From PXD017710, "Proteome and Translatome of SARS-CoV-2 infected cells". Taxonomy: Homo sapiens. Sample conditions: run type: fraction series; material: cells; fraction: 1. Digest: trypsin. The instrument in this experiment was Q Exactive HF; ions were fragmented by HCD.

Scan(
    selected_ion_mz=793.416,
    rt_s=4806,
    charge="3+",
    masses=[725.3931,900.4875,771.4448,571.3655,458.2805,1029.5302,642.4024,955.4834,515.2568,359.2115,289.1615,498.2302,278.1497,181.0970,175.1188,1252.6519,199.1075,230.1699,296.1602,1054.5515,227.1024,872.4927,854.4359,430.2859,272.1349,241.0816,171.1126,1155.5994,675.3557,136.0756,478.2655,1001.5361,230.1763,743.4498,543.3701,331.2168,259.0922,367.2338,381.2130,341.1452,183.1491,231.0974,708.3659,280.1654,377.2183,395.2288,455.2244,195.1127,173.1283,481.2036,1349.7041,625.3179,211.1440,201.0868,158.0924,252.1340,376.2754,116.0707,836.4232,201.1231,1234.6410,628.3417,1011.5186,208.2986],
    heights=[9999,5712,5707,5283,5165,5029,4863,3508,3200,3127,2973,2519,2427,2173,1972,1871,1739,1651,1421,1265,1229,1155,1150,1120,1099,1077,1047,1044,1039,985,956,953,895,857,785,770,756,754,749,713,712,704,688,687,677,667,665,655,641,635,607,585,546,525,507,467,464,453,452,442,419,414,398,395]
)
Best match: (tmt)-EVIAEEEPPTVTEPLPENR
Conf.: 0.99
Mods: a TMT 6/10/11-plex tag on the N-terminus
Chemical formula: C101[13C]4H169N24[15N]O37
Calculated mass: 2377.2216 Da
Matched intensity: 92%
Bond coverage: 17 of 18
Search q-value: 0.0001
Source protein: A-kinase anchor protein 12 (AKAP12, Q02952)
Precursor neutral mass: 2377.226 Da
Order not fixed by the main ion series: P16-E17
Labelled peaks: y6 = 725.3931, b6 = 900.4875, b5 = 771.4448, b3 = 571.3655, b2 = 458.2805, b7 = 1029.5302, b4 = 642.4024, y8 = 955.4834, y4 = 515.2568, b1 = 359.2115, y2 = 289.1615, y4-NH3 = 498.2302, internal-PPT-H2O = 278.1497, internal-PT-H2O = 181.0970, y1 = 175.1188, y11 = 1252.6519, internal-PT = 199.1075, tag ion = 230.1699, internal-PPT = 296.1602, y9 = 1054.5515, internal-EP = 227.1024, a6 = 872.4927, y7 = 854.4359, a2 = 430.2859, y2-NH3 = 272.1349, internal-EE-H2O = 241.0816, internal-PT-CO = 171.1126, y10 = 1155.5994, y12++ = 675.3557, a7 = 1001.5361, a5 = 743.4498, a3 = 543.3701, a1 = 331.2168, internal-EE = 259.0922, internal-PEN = 341.1452, internal-PL-CO = 183.1491, internal-TE = 231.0974, y6-NH3 = 708.3659, internal-PPTV = 395.2288, internal-PP = 195.1127, internal-TV-CO = 173.1283, y12 = 1349.7041, internal-PPTVTE = 625.3179, internal-PL = 211.1440, internal-AE = 201.0868, y1-NH3 = 158.0924, y7-H2O = 836.4232, internal-TV = 201.1231, y11-H2O = 1234.6410, y5 = 628.3417, b7-H2O = 1011.5186